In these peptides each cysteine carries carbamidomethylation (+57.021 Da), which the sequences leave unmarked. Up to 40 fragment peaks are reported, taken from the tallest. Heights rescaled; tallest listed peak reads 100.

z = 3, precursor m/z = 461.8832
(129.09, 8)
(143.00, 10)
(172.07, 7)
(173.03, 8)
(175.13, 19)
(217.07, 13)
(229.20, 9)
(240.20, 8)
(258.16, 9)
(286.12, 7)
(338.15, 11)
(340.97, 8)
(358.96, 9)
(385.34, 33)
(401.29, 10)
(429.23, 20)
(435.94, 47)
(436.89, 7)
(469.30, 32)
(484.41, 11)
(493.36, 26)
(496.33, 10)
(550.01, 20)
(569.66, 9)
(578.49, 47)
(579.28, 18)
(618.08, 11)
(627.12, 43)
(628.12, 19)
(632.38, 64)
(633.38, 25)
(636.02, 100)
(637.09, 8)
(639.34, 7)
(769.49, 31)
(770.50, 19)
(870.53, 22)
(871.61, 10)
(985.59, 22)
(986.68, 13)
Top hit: IN[Deamidated]GLDTHYMYR
Reliability: confident
Explained intensity: 71%
Cleavages seen: 10 of 10
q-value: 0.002
Protein's organism: Methylorubrum extorquens
Measured neutral mass: 1382.628 Da
Identified fragments: 175.13 y1+, 229.20 b2+, 286.12 b3+, 338.15 y2+, 385.34 y5++, 435.94 y6++, 469.30 y3+, 484.41 y7-H2O++, 493.36 y7++, 496.33 b5-H2O+, 550.01 y8++, 578.49 y9++, 632.38 y4+, 633.38 y4+ M+1, 636.02 y10++, 769.49 y5+, 770.50 y5+ M+1, 870.53 y6+, 871.61 y6+ M+1, 985.59 y7+, 986.68 y7+ M+1

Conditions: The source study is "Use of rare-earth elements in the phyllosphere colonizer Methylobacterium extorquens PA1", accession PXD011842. The material is from Methylorubrum extorquens PA1. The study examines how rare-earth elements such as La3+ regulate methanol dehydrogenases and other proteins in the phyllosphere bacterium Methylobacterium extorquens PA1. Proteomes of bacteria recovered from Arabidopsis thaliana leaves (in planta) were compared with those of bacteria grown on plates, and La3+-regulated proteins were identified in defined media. The protease used was trypsin. Mass spectrometer Orbitrap Fusion, fragmentation HCD. Fragment masses are of low resolution, good to about 0.5 m/z.